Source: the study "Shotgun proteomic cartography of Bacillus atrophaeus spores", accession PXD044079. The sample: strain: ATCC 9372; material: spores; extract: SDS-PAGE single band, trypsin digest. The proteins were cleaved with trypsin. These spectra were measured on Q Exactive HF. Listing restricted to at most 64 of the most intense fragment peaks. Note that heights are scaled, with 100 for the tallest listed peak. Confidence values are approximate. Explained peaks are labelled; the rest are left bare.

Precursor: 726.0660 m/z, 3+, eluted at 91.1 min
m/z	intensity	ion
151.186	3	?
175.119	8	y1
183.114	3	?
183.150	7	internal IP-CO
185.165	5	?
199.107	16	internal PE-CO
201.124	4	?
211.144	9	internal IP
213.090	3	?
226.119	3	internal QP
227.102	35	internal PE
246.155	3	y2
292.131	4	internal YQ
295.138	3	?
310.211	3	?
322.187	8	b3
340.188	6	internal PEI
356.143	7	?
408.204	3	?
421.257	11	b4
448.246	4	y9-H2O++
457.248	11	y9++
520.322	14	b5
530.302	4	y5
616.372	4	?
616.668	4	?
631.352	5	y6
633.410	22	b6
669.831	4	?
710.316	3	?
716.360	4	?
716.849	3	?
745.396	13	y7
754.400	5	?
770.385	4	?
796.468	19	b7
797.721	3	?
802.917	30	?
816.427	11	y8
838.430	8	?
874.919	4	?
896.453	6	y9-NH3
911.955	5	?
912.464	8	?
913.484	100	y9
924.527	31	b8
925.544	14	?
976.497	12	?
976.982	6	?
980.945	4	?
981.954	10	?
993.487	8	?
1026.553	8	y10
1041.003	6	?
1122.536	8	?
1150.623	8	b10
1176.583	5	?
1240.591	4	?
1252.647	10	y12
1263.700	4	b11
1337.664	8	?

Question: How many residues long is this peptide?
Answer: 20 residues.

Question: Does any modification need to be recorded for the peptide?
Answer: Modifications to report: none.

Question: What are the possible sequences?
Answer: ALHVVLYQPEIPANTGNIAR, probability 99%